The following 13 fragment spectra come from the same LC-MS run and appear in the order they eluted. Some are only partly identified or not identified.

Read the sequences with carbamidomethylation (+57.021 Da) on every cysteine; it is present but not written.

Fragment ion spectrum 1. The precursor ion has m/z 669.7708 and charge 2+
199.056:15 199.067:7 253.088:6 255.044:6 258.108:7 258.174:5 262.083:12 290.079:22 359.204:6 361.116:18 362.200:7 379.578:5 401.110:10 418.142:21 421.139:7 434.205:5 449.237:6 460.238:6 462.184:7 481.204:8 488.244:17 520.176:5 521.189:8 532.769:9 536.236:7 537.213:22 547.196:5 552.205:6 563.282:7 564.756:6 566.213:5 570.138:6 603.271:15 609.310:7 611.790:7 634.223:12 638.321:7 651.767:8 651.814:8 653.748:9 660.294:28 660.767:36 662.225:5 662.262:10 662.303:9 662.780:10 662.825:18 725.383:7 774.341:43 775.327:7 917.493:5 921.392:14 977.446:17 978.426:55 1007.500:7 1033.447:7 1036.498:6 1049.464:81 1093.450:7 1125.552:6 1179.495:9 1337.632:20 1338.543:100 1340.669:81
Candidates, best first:
* CEAGFNGDESPR, confident, 99%
Intensity explained: 52%; Cleavages seen: 8 of 11; Species: Caulobacter vibrioides; Residues whose order the peaks leave open: C1-E2, S10-R12
Fragment matches:
199.056 15 ?
199.067 7 ?
253.088 6 ?
255.044 6 ?
258.108 7 internal-EAG
258.174 5 ?
262.083 12 a2
290.079 22 b2
359.204 6 y3
361.116 18 b3
362.200 7 ?
379.578 5 ?
401.110 10 ?
418.142 21 b4
421.139 7 ?
434.205 5 ?
449.237 6 ?
460.238 6 ?
462.184 7 ?
481.204 8 y9-NH3++
488.244 17 y4
520.176 5 ?
521.189 8 ?
532.769 9 ?
536.236 7 ?
537.213 22 ?
547.196 5 b5-H2O
552.205 6 ?
563.282 7 ?
564.756 6 ?
566.213 5 ?
570.138 6 ?
603.271 15 y5
609.310 7 ?
611.790 7 ?
634.223 12 ?
638.321 7 ?
651.767 8 ?
651.814 8 ?
653.748 9 ?
660.294 28 y6
660.767 36 p-H2O++
662.225 5 b6-NH3
662.262 10 ?
662.303 9 ?
662.780 10 ?
662.825 18 ?
725.383 7 ?
774.341 43 y7
775.327 7 ?
917.493 5 ?
921.392 14 y8
977.446 17 ?
978.426 55 y9
1007.500 7 ?
1033.447 7 ?
1036.498 6 ?
1049.464 81 y10
1093.450 7 ?
1125.552 6 ?
1179.495 9 ?
1337.632 20 ?
1338.543 100 p
1340.669 81 ?

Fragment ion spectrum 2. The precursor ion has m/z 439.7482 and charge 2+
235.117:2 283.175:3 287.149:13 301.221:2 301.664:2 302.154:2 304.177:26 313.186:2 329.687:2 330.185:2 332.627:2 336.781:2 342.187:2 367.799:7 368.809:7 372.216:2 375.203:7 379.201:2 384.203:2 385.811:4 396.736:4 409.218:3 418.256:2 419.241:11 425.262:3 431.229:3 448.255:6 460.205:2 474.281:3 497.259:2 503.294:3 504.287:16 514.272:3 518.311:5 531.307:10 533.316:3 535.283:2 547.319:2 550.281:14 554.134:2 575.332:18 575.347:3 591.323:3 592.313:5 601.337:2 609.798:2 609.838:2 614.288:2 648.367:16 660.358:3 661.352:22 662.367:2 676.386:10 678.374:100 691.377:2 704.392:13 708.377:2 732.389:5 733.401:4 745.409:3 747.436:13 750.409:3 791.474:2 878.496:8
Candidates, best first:
* SIFRPMK, confident, 99%
Intensity explained: 49%; Cleavages seen: 6 of 6; Species: Caulobacter vibrioides; Residues whose order the peaks leave open: none
Fragment matches:
235.117 2 ?
283.175 3 ?
287.149 13 ?
301.221 2 ?
301.664 2 ?
302.154 2 ?
304.177 26 internal-FR
313.186 2 ?
329.687 2 ?
330.185 2 b3-H2O
332.627 2 ?
336.781 2 ?
342.187 2 ?
367.799 7 ?
368.809 7 ?
372.216 2 ?
375.203 7 y3
379.201 2 ?
384.203 2 ?
385.811 4 ?
396.736 4 ?
409.218 3 ?
418.256 2 ?
419.241 11 ?
425.262 3 ?
431.229 3 p-NH3++
448.255 6 ?
460.205 2 ?
474.281 3 ?
497.259 2 ?
503.294 3 ?
504.287 16 b4
514.272 3 y4-NH3
518.311 5 ?
531.307 10 y4
533.316 3 ?
535.283 2 ?
547.319 2 ?
550.281 14 ?
554.134 2 ?
575.332 18 ?
575.347 3 ?
591.323 3 ?
592.313 5 ?
601.337 2 b5
609.798 2 ?
609.838 2 ?
614.288 2 ?
648.367 16 ?
660.358 3 ?
661.352 22 y5-NH3
662.367 2 ?
676.386 10 ?
678.374 100 y5
691.377 2 ?
704.392 13 a6
708.377 2 ?
732.389 5 b6
733.401 4 ?
745.409 3 ?
747.436 13 ?
750.409 3 ?
791.474 2 y6
878.496 8 ?
Probable co-eluting peptide: DSTGVMIR, charge 2, m/z 439.72; its peaks: y3 (419.241), b5 (460.205), y4 (518.311), y5 (575.332)

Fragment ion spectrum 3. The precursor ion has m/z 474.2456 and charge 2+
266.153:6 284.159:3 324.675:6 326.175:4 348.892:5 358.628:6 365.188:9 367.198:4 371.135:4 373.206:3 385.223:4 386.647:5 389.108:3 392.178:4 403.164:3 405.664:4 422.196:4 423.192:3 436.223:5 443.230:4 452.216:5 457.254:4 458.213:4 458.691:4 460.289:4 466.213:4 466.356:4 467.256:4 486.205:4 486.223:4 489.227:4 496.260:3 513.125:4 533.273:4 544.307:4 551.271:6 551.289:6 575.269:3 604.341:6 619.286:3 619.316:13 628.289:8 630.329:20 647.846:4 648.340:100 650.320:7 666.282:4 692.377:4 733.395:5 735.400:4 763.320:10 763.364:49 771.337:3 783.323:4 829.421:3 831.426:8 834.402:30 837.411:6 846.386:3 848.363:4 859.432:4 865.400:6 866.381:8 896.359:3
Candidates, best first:
* LADPSVSMK, confident, 99%
Intensity explained: 48%; Cleavages seen: 5 of 8; Species: Caulobacter vibrioides; Residues whose order the peaks leave open: S5-V6, S7-K9
Fragment matches:
266.153 6 internal-PSV-H2O
284.159 3 internal-PSV
324.675 6 y6++
326.175 4 ?
348.892 5 ?
358.628 6 ?
365.188 9 y3
367.198 4 ?
371.135 4 ?
373.206 3 ?
385.223 4 ?
386.647 5 ?
389.108 3 ?
392.178 4 ?
403.164 3 ?
405.664 4 ?
422.196 4 ?
423.192 3 ?
436.223 5 ?
443.230 4 ?
452.216 5 ?
457.254 4 ?
458.213 4 ?
458.691 4 ?
460.289 4 ?
466.213 4 ?
466.356 4 ?
467.256 4 ?
486.205 4 ?
486.223 4 ?
489.227 4 ?
496.260 3 ?
513.125 4 ?
533.273 4 y5-H2O
544.307 4 ?
551.271 6 ?
551.289 6 y5
575.269 3 ?
604.341 6 ?
619.286 3 ?
619.316 13 ?
628.289 8 ?
630.329 20 y6-H2O
647.846 4 ?
648.340 100 y6
650.320 7 ?
666.282 4 ?
692.377 4 ?
733.395 5 ?
735.400 4 ?
763.320 10 ?
763.364 49 y7
771.337 3 ?
783.323 4 ?
829.421 3 ?
831.426 8 ?
834.402 30 y8
837.411 6 ?
846.386 3 ?
848.363 4 ?
859.432 4 ?
865.400 6 ?
866.381 8 ?
896.359 3 ?

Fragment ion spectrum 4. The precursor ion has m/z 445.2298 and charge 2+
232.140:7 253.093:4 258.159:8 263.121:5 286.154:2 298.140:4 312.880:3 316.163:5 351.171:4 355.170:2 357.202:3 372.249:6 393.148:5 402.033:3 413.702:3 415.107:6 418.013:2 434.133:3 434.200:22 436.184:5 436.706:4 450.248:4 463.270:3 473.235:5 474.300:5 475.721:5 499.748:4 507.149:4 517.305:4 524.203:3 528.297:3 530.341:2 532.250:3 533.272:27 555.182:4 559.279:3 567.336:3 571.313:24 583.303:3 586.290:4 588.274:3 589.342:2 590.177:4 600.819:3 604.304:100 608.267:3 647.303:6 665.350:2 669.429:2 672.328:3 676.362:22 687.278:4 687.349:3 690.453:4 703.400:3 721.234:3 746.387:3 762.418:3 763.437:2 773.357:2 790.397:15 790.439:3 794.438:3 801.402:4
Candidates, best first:
* VWAVSDGR, confident, 99%
Intensity explained: 44%; Cleavages seen: 5 of 7; Species: Caulobacter vibrioides; Residues whose order the peaks leave open: S5-D6, G7-R8
Fragment matches:
232.140 7 y2
253.093 4 ?
258.159 8 a2
263.121 5 ?
286.154 2 b2
298.140 4 ?
312.880 3 ?
316.163 5 ?
351.171 4 ?
355.170 2 ?
357.202 3 ?
372.249 6 ?
393.148 5 ?
402.033 3 ?
413.702 3 ?
415.107 6 ?
418.013 2 ?
434.133 3 ?
434.200 22 y4
436.184 5 ?
436.706 4 ?
450.248 4 ?
463.270 3 ?
473.235 5 ?
474.300 5 ?
475.721 5 ?
499.748 4 ?
507.149 4 ?
517.305 4 ?
524.203 3 ?
528.297 3 ?
530.341 2 ?
532.250 3 ?
533.272 27 y5
555.182 4 ?
559.279 3 ?
567.336 3 ?
571.313 24 ?
583.303 3 ?
586.290 4 y6-H2O
588.274 3 ?
589.342 2 ?
590.177 4 ?
600.819 3 ?
604.304 100 y6
608.267 3 ?
647.303 6 ?
665.350 2 ?
669.429 2 ?
672.328 3 ?
676.362 22 ?
687.278 4 ?
687.349 3 ?
690.453 4 ?
703.400 3 ?
721.234 3 ?
746.387 3 ?
762.418 3 ?
763.437 2 ?
773.357 2 y7-NH3
790.397 15 y7
790.439 3 ?
794.438 3 ?
801.402 4 ?

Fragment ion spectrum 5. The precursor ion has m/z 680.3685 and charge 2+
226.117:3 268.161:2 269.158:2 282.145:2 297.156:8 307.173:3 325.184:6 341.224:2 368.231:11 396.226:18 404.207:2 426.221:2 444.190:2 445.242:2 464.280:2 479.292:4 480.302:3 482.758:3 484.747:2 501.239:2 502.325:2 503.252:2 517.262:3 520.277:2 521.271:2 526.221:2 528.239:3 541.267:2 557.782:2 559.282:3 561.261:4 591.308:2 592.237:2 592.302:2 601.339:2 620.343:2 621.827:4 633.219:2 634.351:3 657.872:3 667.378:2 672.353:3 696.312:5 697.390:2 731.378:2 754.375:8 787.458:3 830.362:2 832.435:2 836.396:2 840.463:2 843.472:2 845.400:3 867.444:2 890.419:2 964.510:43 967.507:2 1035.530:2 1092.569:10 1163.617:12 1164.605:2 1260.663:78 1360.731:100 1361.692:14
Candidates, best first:
* VPAGAPLYASAQSK, confident, 99%
Intensity explained: 51%; Cleavages seen: 9 of 13; Species: Caulobacter vibrioides; Residues whose order the peaks leave open: S10-K14
Fragment matches:
226.117 3 internal-PAG
268.161 2 b3
269.158 2 ?
282.145 2 ?
297.156 8 internal-PAGA
307.173 3 b4-H2O
325.184 6 b4
341.224 2 ?
368.231 11 a5
396.226 18 b5
404.207 2 ?
426.221 2 ?
444.190 2 ?
445.242 2 internal-APLY
464.280 2 ?
479.292 4 ?
480.302 3 ?
482.758 3 y9++
484.747 2 ?
501.239 2 ?
502.325 2 ?
503.252 2 y5-NH3
517.262 3 ?
520.277 2 y5
521.271 2 ?
526.221 2 ?
528.239 3 ?
541.267 2 ?
557.782 2 ?
559.282 3 ?
561.261 4 ?
591.308 2 y6
592.237 2 ?
592.302 2 ?
601.339 2 ?
620.343 2 ?
621.827 4 y13-H2O++
633.219 2 ?
634.351 3 ?
657.872 3 ?
667.378 2 ?
672.353 3 ?
696.312 5 ?
697.390 2 ?
731.378 2 ?
754.375 8 y7
787.458 3 ?
830.362 2 ?
832.435 2 ?
836.396 2 ?
840.463 2 b9
843.472 2 ?
845.400 3 ?
867.444 2 y8
890.419 2 ?
964.510 43 y9
967.507 2 ?
1035.530 2 y10
1092.569 10 y11
1163.617 12 y12
1164.605 2 ?
1260.663 78 y13
1360.731 100 ?
1361.692 14 ?

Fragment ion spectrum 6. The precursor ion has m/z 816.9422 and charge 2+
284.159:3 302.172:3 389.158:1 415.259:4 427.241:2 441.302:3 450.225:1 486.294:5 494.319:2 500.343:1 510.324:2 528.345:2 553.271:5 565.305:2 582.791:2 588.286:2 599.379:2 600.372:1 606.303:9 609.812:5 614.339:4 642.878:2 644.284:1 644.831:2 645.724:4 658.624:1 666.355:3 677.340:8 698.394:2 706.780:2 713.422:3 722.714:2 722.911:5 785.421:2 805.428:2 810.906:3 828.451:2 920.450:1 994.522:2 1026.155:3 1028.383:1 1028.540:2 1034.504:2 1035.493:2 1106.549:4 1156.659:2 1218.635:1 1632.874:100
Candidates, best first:
* STLILANDKAPNGYR, confident, 99%
Intensity explained: 72%; Cleavages seen: 9 of 14; Species: Caulobacter vibrioides; Residues whose order the peaks leave open: S1-T2, P11-R15
Fragment matches:
284.159 3 b3-H2O
302.172 3 b3
389.158 1 ?
415.259 4 b4
427.241 2 ?
441.302 3 ?
450.225 1 ?
486.294 5 ?
494.319 2 ?
500.343 1 a5
510.324 2 b5-H2O
528.345 2 b5
553.271 5 y10++
565.305 2 ?
582.791 2 ?
588.286 2 ?
599.379 2 b6
600.372 1 ?
606.303 9 y5
609.812 5 y11++
614.339 4 ?
642.878 2 ?
644.284 1 ?
644.831 2 ?
645.724 4 ?
658.624 1 ?
666.355 3 y12++
677.340 8 y6
698.394 2 ?
706.780 2 ?
713.422 3 b7
722.714 2 ?
722.911 5 y13++
785.421 2 ?
805.428 2 y7
810.906 3 ?
828.451 2 b8
920.450 1 y8
994.522 2 ?
1026.155 3 ?
1028.383 1 ?
1028.540 2 ?
1034.504 2 y9
1035.493 2 ?
1106.549 4 ?
1156.659 2 ?
1218.635 1 y11
1632.874 100 p

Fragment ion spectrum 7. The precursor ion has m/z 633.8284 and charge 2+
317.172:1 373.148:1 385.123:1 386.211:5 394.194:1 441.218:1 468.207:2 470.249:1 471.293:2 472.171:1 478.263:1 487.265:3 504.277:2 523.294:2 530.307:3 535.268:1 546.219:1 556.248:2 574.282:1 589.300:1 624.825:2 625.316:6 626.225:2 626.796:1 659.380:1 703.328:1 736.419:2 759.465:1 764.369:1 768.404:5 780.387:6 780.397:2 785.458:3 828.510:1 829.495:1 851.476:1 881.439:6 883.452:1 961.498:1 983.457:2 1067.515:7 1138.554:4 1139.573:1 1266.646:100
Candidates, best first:
* KAWTFESELR, confident, 99%
Intensity explained: 70%; Cleavages seen: 5 of 9; Species: Caulobacter vibrioides; Residues whose order the peaks leave open: F5-E6, S7-R10
Fragment matches:
317.172 1 ?
373.148 1 ?
385.123 1 ?
386.211 5 ?
394.194 1 ?
441.218 1 y7++
468.207 2 ?
470.249 1 ?
471.293 2 ?
472.171 1 ?
478.263 1 ?
487.265 3 b4
504.277 2 y4
523.294 2 ?
530.307 3 ?
535.268 1 ?
546.219 1 ?
556.248 2 ?
574.282 1 ?
589.300 1 ?
624.825 2 p-H2O++
625.316 6 p-NH3++
626.225 2 ?
626.796 1 ?
659.380 1 ?
703.328 1 ?
736.419 2 ?
759.465 1 ?
764.369 1 ?
768.404 5 ?
780.387 6 y6
780.397 2 ?
785.458 3 ?
828.510 1 ?
829.495 1 ?
851.476 1 ?
881.439 6 y7
883.452 1 ?
961.498 1 ?
983.457 2 ?
1067.515 7 y8
1138.554 4 y9
1139.573 1 ?
1266.646 100 p

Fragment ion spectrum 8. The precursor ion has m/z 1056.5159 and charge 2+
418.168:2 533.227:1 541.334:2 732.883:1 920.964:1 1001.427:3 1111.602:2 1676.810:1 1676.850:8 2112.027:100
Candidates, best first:
* GSAGYPDGPQAPDGTSLPVTPK, tentative, 60%
Fragment matches:
418.168 2 b5-H2O
533.227 1 b6
541.334 2 y5
732.883 1 y15++
920.964 1 ?
1001.427 3 b11
1111.602 2 y11
1676.810 1 ?
1676.850 8 y17
2112.027 100 p

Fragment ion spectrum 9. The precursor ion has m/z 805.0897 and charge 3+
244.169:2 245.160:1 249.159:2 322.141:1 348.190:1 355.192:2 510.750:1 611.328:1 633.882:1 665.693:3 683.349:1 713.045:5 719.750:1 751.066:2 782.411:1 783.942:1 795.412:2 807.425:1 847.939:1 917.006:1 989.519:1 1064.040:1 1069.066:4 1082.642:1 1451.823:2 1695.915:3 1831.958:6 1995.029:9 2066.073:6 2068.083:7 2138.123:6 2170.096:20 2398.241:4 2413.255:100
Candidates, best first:
* YLAAYHQDADALGALRPTLEPK, fairly confident, 90%
Intensity explained: 79%; Cleavages seen: 7 of 21; Species: Caulobacter vibrioides; Residues whose order the peaks leave open: Y1-L2, H6-Q7, A9-E20, P21-K22
Fragment matches:
244.169 2 y2
245.160 1 ?
249.159 2 a2
322.141 1 ?
348.190 1 b3
355.192 2 y3-H2O
510.750 1 ?
611.328 1 ?
633.882 1 ?
665.693 3 ?
683.349 1 ?
713.045 5 y20+++
719.750 1 ?
751.066 2 ?
782.411 1 ?
783.942 1 y15++
795.412 2 ?
807.425 1 ?
847.939 1 ?
917.006 1 ?
989.519 1 y18-NH3++
1064.040 1 ?
1069.066 4 y20++
1082.642 1 ?
1451.823 2 y14
1695.915 3 ?
1831.958 6 y17
1995.029 9 y18
2066.073 6 y19
2068.083 7 ?
2138.123 6 ?
2170.096 20 b20
2398.241 4 ?
2413.255 100 p

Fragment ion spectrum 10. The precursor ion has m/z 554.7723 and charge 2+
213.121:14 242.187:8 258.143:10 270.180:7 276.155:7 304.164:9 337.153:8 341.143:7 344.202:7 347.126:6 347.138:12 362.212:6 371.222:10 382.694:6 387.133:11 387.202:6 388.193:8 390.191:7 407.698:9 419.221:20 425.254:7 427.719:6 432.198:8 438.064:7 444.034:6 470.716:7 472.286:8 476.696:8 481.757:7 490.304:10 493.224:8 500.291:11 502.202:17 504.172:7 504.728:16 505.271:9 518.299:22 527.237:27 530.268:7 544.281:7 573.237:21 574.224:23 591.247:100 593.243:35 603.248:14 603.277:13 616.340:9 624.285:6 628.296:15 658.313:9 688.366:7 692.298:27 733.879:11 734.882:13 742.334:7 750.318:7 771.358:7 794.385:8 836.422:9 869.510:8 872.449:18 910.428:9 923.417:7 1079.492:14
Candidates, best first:
* VGLFTPEQM(+15.99)A, fairly confident, 90%
Intensity explained: 38%; Cleavages seen: 4 of 9; Species: Caulobacter vibrioides; Residues whose order the peaks leave open: V1-L3, P6-Q8, M9-A10
Fragment matches:
213.121 14 ?
242.187 8 a3
258.143 10 ?
270.180 7 b3
276.155 7 ?
304.164 9 ?
337.153 8 ?
341.143 7 ?
344.202 7 ?
347.126 6 ?
347.138 12 y3-H2O
362.212 6 internal-LFT
371.222 10 ?
382.694 6 ?
387.133 11 ?
387.202 6 ?
388.193 8 ?
390.191 7 ?
407.698 9 ?
419.221 20 ?
425.254 7 ?
427.719 6 ?
432.198 8 ?
438.064 7 ?
444.034 6 ?
470.716 7 ?
472.286 8 ?
476.696 8 ?
481.757 7 ?
490.304 10 a5
493.224 8 ?
500.291 11 b5-H2O
502.202 17 internal-PEQM(+15.99)
504.172 7 ?
504.728 16 ?
505.271 9 ?
518.299 22 b5
527.237 27 ?
530.268 7 ?
544.281 7 ?
573.237 21 y5-H2O
574.224 23 y5-NH3
591.247 100 y5
593.243 35 ?
603.248 14 ?
603.277 13 ?
616.340 9 ?
624.285 6 ?
628.296 15 y6-CH4SO
658.313 9 ?
688.366 7 ?
692.298 27 y6
733.879 11 ?
734.882 13 ?
742.334 7 ?
750.318 7 ?
771.358 7 ?
794.385 8 ?
836.422 9 ?
869.510 8 ?
872.449 18 b8
910.428 9 ?
923.417 7 ?
1079.492 14 ?

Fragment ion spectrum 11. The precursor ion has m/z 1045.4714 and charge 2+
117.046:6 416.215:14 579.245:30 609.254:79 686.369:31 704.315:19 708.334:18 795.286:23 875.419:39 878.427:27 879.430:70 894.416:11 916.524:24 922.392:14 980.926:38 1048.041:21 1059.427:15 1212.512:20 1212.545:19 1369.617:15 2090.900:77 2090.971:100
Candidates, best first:
* SSDGYVIGVGANFDVSEAM(+15.99)R, tentative, 60%
Fragment matches:
117.046 6 ?
416.215 14 ?
579.245 30 ?
609.254 79 b6
686.369 31 ?
704.315 19 b7-H2O
708.334 18 y6
795.286 23 ?
875.419 39 ?
878.427 27 b9
879.430 70 ?
894.416 11 ?
916.524 24 ?
922.392 14 ?
980.926 38 ?
1048.041 21 ?
1059.427 15 ?
1212.512 20 ?
1212.545 19 y11
1369.617 15 ?
2090.900 77 ?
2090.971 100 ?

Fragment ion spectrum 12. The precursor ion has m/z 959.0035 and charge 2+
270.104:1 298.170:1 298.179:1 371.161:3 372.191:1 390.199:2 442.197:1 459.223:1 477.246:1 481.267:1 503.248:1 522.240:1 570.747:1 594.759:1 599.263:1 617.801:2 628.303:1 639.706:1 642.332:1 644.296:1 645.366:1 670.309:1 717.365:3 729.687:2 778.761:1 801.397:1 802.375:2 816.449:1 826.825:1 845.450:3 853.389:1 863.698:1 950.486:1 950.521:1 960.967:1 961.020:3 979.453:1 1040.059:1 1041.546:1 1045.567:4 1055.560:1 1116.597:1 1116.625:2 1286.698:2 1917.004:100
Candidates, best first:
* ADTTLEGLASLKPVMGEGK, fairly confident, 90%
Intensity explained: 73%; Cleavages seen: 6 of 18; Species: Caulobacter vibrioides; Residues whose order the peaks leave open: A1-E6, G7-L8, S10-L11, P13-M15, G16-K19
Fragment matches:
270.104 1 b3-H2O
298.170 1 ?
298.179 1 ?
371.161 3 b4-H2O
372.191 1 y4-H2O
390.199 2 y4
442.197 1 ?
459.223 1 ?
477.246 1 ?
481.267 1 ?
503.248 1 ?
522.240 1 ?
570.747 1 ?
594.759 1 ?
599.263 1 ?
617.801 2 ?
628.303 1 ?
639.706 1 ?
642.332 1 ?
644.296 1 ?
645.366 1 ?
670.309 1 b7-H2O
717.365 3 y7
729.687 2 ?
778.761 1 ?
801.397 1 b8
802.375 2 ?
816.449 1 ?
826.825 1 ?
845.450 3 y8
853.389 1 ?
863.698 1 ?
950.486 1 p-NH3++
950.521 1 ?
960.967 1 ?
961.020 3 ?
979.453 1 ?
1040.059 1 ?
1041.546 1 ?
1045.567 4 y10
1055.560 1 ?
1116.597 1 y11
1116.625 2 ?
1286.698 2 y13
1917.004 100 p

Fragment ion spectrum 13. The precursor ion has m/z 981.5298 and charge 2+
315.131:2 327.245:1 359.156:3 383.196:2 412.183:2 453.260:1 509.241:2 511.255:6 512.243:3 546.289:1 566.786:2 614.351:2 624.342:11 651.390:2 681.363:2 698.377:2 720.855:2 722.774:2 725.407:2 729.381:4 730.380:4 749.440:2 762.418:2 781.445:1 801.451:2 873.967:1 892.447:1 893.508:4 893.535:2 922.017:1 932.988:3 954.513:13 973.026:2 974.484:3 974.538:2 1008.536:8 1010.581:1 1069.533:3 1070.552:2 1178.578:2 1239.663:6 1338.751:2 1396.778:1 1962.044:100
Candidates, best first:
* VPANEIVGLDPGELFVHR, fairly confident, 90%
Intensity explained: 73%; Cleavages seen: 5 of 17; Species: Caulobacter vibrioides; Residues whose order the peaks leave open: V1-E5, G8-L9, P11-R18
Fragment matches:
315.131 2 internal-ANE
327.245 1 ?
359.156 3 ?
383.196 2 internal-GLDP
412.183 2 internal-PANE
453.260 1 ?
509.241 2 ?
511.255 6 b5
512.243 3 ?
546.289 1 ?
566.786 2 ?
614.351 2 ?
624.342 11 b6
651.390 2 ?
681.363 2 ?
698.377 2 ?
720.855 2 ?
722.774 2 ?
725.407 2 ?
729.381 4 ?
730.380 4 ?
749.440 2 ?
762.418 2 b8-H2O
781.445 1 ?
801.451 2 ?
873.967 1 ?
892.447 1 ?
893.508 4 b9
893.535 2 ?
922.017 1 ?
932.988 3 ?
954.513 13 y8
973.026 2 p-NH3++
974.484 3 ?
974.538 2 ?
1008.536 8 b10
1010.581 1 ?
1069.533 3 y9
1070.552 2 ?
1178.578 2 ?
1239.663 6 y11
1338.751 2 ?
1396.778 1 ?
1962.044 100 p

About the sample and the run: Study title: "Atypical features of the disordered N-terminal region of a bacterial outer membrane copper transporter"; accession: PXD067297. This one is from Caulobacter vibrioides NA1000. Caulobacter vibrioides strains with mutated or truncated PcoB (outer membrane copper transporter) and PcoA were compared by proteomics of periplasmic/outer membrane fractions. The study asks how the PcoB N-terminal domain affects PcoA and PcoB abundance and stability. Periplasmic/OM extraction with Zwittergent, FASP digestion with trypsin or trypsin/Glu-C, nanoElute C18 column, timsTOF Pro PASEF, Mascot search. Recorded for this sample: strain: NA1000; medium: PYE. Proteolysis: trypsin. Spectra were acquired on timsTOF Pro.